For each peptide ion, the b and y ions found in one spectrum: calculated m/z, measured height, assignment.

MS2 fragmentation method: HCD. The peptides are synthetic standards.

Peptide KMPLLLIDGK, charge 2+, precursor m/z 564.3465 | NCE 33
147.11 | 7 (y1)
204.13 | 25 (y2)
260.14 | 12 (b2)
319.16 | 15 (y3)
432.25 | 17 (y4)
434.78 | 21 (y8++)
545.33 | 18 (y5)
658.41 | 31 (y6)
696.45 | 2 (b6)
771.50 | 12 (y7)
868.55 | 100 (y8)
924.56 | 2 (b8)
981.58 | 2 (b9)
999.59 | 12 (y9)

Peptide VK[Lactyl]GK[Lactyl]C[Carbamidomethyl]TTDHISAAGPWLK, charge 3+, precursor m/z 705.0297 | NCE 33
147.11 | 70 (y1)
260.20 | 48 (y2)
300.19 | 66 (b2)
357.21 | 23 (b3)
446.28 | 8 (y3)
540.30 | 11 (y10++)
543.33 | 24 (y4)
557.33 | 9 (b4)
600.35 | 39 (y5)
648.34 | 6 (y12++)
671.39 | 19 (y6)
698.86 | 7 (y13++)
742.42 | 21 (y7)
778.88 | 5 (y14++)
829.46 | 100 (y8)
907.45 | 19 (y16++)
927.45 | 16 (b16++)
942.54 | 41 (y9)
1079.60 | 22 (y10)
1194.63 | 13 (y11)
1295.67 | 15 (y12)
1396.72 | 16 (y13)

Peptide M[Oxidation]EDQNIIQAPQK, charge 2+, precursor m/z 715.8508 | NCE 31
147.11 | 100 (y1)
275.17 | 8 (y2)
277.09 | 40 (b2)
372.22 | 80 (y3)
392.11 | 21 (b3)
443.26 | 66 (y4)
520.17 | 16 (b4)
571.32 | 29 (y5)
747.30 | 11 (b6)
797.49 | 21 (y7)
860.38 | 1 (b7)
911.53 | 13 (y8)
988.44 | 1 (b8)
1039.59 | 10 (y9)
1059.48 | 6 (b9)
1154.62 | 22 (y10)
1156.53 | 2 (b10)

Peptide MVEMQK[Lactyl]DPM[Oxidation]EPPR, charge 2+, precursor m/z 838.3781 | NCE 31
175.12 | 38 (y1)
231.12 | 40 (b2)
360.16 | 59 (b3)
369.22 | 100 (y3)
371.68 | 2 (y6++)
491.20 | 9 (b4)
498.27 | 9 (y4)
619.26 | 14 (b5)
645.30 | 3 (y5)
658.80 | 4 (y10++)
742.36 | 90 (y6)
819.37 | 6 (b6)
857.38 | 39 (y7)
934.40 | 3 (b7)
1057.50 | 13 (y8)
1185.56 | 7 (y9)
1316.60 | 17 (y10)

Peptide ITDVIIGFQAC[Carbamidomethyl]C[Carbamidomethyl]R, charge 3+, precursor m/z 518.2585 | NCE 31
175.12 | 100 (y1)
215.14 | 8 (b2)
248.09 | 1 (y3++)
330.17 | 10 (b3)
335.15 | 2 (y2)
347.64 | 3 (y5++)
429.23 | 13 (b4)
495.18 | 16 (y3)
542.32 | 2 (b5)
566.22 | 34 (y4)
612.30 | 1 (y10++)
694.28 | 10 (y5)
712.42 | 1 (b7)
841.34 | 1 (y6)
898.37 | 9 (y7)
1011.45 | 3 (y8)
1124.53 | 1 (y9)

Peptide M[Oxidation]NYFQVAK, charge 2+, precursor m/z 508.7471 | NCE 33
147.11 | 68 (y1)
218.15 | 79 (y2)
262.09 | 56 (b2)
317.22 | 53 (y3)
378.21 | 2 (y6++)
425.15 | 37 (b3)
445.28 | 42 (y4)
572.22 | 8 (b4)
592.35 | 100 (y5)
700.28 | 6 (b5)
755.41 | 57 (y6)
799.34 | 2 (b6)
869.45 | 27 (y7)

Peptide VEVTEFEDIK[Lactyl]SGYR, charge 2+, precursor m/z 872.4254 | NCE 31
175.12 | 63 (y1)
229.12 | 100 (b2)
328.19 | 35 (b3)
338.18 | 8 (y2)
395.20 | 14 (y3)
429.23 | 13 (b4)
482.24 | 31 (y4)
682.35 | 19 (y5)
705.35 | 4 (b6)
708.84 | 6 (y11++)
795.44 | 24 (y6)
910.46 | 12 (y7)
949.41 | 3 (b8)
1186.57 | 36 (y9)
1262.62 | 2 (b10)
1315.62 | 6 (y10)
1515.73 | 6 (y12)

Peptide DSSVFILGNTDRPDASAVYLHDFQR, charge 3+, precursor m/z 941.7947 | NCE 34
175.12 | 46 (y1)
203.07 | 14 (b2)
290.10 | 25 (b3)
303.18 | 6 (y2)
351.67 | 6 (y5++)
389.17 | 29 (b4)
450.25 | 57 (y3)
536.24 | 26 (b5)
539.28 | 9 (y8++)
565.27 | 11 (y4)
618.31 | 8 (y10++)
649.32 | 8 (b6)
702.33 | 21 (y5)
815.42 | 17 (y6)
837.92 | 36 (y14++)
895.43 | 42 (y15++)
923.45 | 82 (b18++)
933.47 | 9 (b9)
945.96 | 13 (y16++)
978.48 | 22 (y7)
1002.98 | 13 (y17++)
1031.49 | 100 (y18++)
1077.55 | 16 (y8)
1088.03 | 79 (y19++)
1144.57 | 50 (y20++)
1218.11 | 58 (y21++)
1267.64 | 9 (y22++)
1306.65 | 31 (y11)
1518.73 | 12 (y13)
1789.86 | 12 (y15)